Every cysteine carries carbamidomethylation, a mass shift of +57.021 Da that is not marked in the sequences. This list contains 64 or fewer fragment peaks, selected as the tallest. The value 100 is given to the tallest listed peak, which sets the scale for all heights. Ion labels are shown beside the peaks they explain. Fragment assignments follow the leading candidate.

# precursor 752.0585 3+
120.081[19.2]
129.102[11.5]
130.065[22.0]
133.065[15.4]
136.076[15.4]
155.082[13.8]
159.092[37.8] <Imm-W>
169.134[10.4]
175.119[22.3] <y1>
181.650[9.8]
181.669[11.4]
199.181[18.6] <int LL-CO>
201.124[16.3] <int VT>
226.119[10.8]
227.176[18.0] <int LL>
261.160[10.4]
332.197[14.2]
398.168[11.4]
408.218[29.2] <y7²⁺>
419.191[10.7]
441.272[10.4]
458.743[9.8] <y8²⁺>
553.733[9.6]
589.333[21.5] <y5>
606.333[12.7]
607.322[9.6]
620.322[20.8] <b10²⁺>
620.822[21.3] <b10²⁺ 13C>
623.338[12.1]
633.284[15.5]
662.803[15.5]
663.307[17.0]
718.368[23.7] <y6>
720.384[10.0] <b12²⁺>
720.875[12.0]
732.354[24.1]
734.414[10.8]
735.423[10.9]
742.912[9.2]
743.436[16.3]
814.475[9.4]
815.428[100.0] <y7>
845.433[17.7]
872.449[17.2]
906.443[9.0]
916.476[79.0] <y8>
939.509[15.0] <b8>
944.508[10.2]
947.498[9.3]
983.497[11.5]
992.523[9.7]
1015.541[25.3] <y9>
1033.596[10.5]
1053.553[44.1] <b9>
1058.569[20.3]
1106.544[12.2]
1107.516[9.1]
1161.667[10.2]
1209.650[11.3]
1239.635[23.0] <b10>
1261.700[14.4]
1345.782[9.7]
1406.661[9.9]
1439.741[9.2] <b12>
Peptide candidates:
* SDLLRPWANWVTPEAELTR [90%]
Molecular formula: C102H156N28O30
Precursor error: -0.2 ppm
Intensity explained: 49%
Backbone bonds with an ion: 8 of 18
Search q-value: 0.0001
Source protein: Conserved protein (Rv3040c, O53287)
Location: 160-178

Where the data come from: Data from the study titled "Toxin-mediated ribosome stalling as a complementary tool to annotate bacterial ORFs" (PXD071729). This sample is of Mycobacterium tuberculosis H37Rv origin. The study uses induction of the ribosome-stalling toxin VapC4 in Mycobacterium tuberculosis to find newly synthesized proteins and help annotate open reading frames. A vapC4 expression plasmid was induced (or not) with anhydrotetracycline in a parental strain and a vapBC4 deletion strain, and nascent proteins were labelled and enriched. Proteolysis: trypsin. Spectrometer: Orbitrap Eclipse.